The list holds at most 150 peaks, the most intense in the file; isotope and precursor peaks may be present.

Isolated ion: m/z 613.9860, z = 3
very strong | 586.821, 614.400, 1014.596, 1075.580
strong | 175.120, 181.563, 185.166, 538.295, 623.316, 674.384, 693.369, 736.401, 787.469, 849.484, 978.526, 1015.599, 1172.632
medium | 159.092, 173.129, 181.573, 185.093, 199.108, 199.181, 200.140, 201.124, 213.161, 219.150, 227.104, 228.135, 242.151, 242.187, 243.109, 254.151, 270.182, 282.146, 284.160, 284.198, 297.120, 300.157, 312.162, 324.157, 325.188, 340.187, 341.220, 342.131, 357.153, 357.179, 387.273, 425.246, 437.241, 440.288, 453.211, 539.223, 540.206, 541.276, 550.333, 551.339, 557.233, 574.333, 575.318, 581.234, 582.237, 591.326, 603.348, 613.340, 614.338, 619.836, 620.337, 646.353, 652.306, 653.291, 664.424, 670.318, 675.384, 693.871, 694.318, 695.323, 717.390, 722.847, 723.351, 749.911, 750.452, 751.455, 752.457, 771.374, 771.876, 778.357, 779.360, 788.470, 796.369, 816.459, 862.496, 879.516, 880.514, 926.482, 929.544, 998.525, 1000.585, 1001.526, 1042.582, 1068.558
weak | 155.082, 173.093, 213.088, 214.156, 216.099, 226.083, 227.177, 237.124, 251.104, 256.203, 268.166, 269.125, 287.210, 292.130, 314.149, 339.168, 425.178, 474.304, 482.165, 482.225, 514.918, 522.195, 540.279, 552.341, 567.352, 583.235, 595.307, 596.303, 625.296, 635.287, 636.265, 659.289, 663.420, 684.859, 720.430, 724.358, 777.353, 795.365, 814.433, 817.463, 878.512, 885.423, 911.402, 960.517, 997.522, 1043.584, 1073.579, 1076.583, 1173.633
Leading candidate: DPELFGLAANHTLASQR
Match confidence: 90%
Molecular formula: C80H126N24O26; Calculated monoisotopic mass: 1838.9275 Da; Explained intensity: 10%; Protein: Glucan endo-1,3-beta-D-glucosidase 2 (ACF2, Q12168); Position in protein: 141-157; Neutral mass: 1838.936 Da
Fragment ions:
y1 175.12
a2 185.09
b2 213.09
b3 342.13
y5 574.33
y11(2+) 591.33
y12(2+) 619.84
y12(2+)+i 620.34
b12-NH3(2+) 625.30
y13-NH3(2+) 684.86
y13(2+) 693.37
y13(2+)+i 693.87
y14(2+) 749.91
y15(2+) 814.43
y8 926.48
y9 997.52
y10 1068.56
Probably mixed in: NHDDVITYQSLYIVR (3+), giving y3 387.27, b4 482.17, y4 550.33, b5 581.23, y5 663.42, b6 694.32, y6 750.45, b7 795.37, y7 878.51

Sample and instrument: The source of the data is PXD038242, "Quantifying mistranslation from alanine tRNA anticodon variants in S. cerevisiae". The sample analysed here came from Saccharomyces cerevisiae. Sample conditions: material: cells; medium: medium lacking leucine and uracil. The protease here was trypsin. Note that the data were acquired on Orbitrap Eclipse with HCD fragmentation.